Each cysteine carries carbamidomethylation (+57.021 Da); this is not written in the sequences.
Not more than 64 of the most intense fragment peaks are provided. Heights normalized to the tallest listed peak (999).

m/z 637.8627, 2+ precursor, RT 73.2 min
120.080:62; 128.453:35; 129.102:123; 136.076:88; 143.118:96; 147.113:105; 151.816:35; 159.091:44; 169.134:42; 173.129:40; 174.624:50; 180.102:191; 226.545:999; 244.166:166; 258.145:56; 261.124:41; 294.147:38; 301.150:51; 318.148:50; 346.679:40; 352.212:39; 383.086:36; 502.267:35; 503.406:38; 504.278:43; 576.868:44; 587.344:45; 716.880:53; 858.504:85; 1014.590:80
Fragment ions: y1 +K at 147.113 | y2 +P at 244.166 | y8 at 858.504 | y10 +GV at 1014.590 | b2 +IM[Oxidation] at 261.124 | b3 +G at 318.148 | y1-H2O at 129.102 | immonium Y at 136.076
Potential peptides:
#1 IM[Oxidation]GVGPLYAIPK (0.90)
PTMs: oxidation on M2; Elemental formula: C60H99N13O15S; Monoisotopic mass: 1273.7104 Da; Error: +0.3 ppm; Backbone bonds with an ion: 5 of 11; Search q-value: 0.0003; Neutral mass: 1273.711 Da

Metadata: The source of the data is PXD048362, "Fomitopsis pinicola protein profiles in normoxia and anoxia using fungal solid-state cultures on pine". The sample material stems from Fomitopsis pinicola. Protein digestion was performed with trypsin. For these measurements the instrument was Orbitrap Exploris 480.